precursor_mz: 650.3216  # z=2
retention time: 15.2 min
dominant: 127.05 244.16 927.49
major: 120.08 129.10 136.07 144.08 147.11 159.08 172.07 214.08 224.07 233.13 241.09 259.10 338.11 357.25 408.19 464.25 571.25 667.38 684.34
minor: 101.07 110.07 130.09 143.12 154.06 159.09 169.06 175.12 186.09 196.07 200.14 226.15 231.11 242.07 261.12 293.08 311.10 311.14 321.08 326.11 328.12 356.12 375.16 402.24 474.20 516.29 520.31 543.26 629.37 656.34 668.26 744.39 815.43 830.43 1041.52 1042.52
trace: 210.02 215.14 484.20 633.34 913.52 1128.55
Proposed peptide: [Carbamidomethyl]-NSNPYFYLPK [0.80]
Observed mass: 1298.629 Da
Assignments: Imm-F (120.08) | y1-H2O (129.10) | y1-NH3 (130.09) | Imm-Y (136.07) | a1 (144.08) | y1 (147.11) | b1 (172.07) | y2-H2O (226.15) | a2 (231.11) | internal PY-CO (233.13) | b2-H2O (241.09) | b2-NH3 (242.07) | y2 (244.16) | b2 (259.10) | internal PY (261.12) | internal YF (311.14) | b3-NH3 (356.12) | y3 (357.25) | internal NPY (375.16) | internal PYF (408.19) | y7^2+ (464.25) | internal YFY (474.20) | y4 (520.31) | internal PYFY (571.25) | y5 (667.38) | internal PYFYL (684.34) | y6 (830.43) | y7 (927.49)

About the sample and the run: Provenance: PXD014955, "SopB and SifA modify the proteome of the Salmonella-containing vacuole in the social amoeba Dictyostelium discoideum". The study covers Dictyostelium discoideum and Salmonella enterica subsp. enterica serovar Typhimurium str. 14028S. Recorded for this sample: fraction: gel slice 5. Digestion was done with trypsin. Instrument: Q Exactive; fragmentation: HCD.